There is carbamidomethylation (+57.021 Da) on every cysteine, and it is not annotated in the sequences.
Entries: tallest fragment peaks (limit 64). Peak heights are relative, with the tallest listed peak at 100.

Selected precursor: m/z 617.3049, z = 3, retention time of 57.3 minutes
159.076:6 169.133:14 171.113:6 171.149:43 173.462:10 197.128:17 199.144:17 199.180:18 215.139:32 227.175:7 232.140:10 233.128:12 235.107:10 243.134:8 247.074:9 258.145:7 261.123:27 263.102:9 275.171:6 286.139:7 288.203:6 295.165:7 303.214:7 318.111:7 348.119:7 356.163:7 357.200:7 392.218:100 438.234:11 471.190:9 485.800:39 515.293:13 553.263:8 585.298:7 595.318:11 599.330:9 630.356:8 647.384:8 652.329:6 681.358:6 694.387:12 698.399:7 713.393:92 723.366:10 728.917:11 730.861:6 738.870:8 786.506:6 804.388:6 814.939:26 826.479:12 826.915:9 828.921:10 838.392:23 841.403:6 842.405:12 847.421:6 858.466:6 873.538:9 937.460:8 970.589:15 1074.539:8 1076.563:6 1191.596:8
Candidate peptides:
* ELMDAVDSYIPTPDRK (very high)
PTMs: none
Intensity explained: 27%
Backbone bonds with an ion: 9 of 15
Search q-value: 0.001
Observed mass: 1848.893 Da
Marked peaks:
| m/z | ion |
|---|---|
| 303.214 | y2 |
| 515.293 | y4 |
| 713.393 | y6 |
| 357.200 | y6 2+ |
| 826.479 | y7 |
| 1076.563 | y9 |
| 1191.596 | y10 |
| 681.358 | y12 2+ |
| 738.870 | y13 2+ |
| 804.388 | y14 2+ |
| 243.134 | b2 |
| 356.163 | b3-H2O |
| 471.190 | b4-H2O |
| 215.139 | a2 |
| 286.139 | int. DAV |
| 318.111 | int. MDA |

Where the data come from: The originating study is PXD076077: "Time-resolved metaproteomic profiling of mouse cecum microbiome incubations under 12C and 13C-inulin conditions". Protein digestion was performed with trypsin. Spectra were recorded on Orbitrap Fusion using HCD fragmentation.